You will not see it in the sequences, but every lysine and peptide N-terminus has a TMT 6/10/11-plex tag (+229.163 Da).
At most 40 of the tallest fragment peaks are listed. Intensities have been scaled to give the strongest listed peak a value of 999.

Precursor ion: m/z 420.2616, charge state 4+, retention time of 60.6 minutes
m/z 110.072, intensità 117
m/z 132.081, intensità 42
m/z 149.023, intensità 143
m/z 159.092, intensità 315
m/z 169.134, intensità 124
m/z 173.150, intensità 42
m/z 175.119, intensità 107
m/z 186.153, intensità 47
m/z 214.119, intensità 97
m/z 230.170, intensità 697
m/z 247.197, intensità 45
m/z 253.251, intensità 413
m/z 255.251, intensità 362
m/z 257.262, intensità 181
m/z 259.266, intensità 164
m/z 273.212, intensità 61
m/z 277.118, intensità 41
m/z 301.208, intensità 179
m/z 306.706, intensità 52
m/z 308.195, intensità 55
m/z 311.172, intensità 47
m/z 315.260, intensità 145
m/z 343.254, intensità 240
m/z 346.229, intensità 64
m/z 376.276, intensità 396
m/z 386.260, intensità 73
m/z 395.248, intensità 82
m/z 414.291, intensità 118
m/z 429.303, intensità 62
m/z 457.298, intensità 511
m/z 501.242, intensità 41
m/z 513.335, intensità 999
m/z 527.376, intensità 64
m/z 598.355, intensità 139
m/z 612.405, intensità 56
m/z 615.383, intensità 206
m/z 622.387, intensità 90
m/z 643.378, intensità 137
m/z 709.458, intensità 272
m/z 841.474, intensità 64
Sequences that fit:
1. INWLVNPVHK, probability 99%
Modifications: only the fixed ones
Theoretical neutral mass: 1677.0132 Da
Error: +2.4 ppm
Matched intensity: 62%
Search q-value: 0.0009
Protein match: Ribosomal protein L15 (KIW84_053305, A0A9D4WQ37)
Position in protein: 175-184
Organism: Pisum sativum
Residues whose order the peaks leave open: V5-N6
Matched peaks: 513.335 -> y(2); 230.170 -> whole tag; 457.298 -> b(2); 376.276 -> y(1); 159.092 -> imm(W); 709.458 -> y(4); 343.254 -> b(1); 615.383 -> a(3); 315.260 -> a(1); 643.378 -> b(3); 110.072 -> imm(H); 214.119 -> int. VN; 429.303 -> a(2); 612.405 -> y(3); 308.195 -> y(6)^3; 306.706 -> y(3)^2; 311.172 -> int. VNP

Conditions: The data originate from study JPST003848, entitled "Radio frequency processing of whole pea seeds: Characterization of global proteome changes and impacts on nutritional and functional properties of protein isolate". This sample is of Lathyrus oleraceus subsp. oleraceus origin. Experimental condition: material: seed protein isolate. Peptides were generated by digestion with trypsin. Tandem mass spectra were obtained on Q Exactive.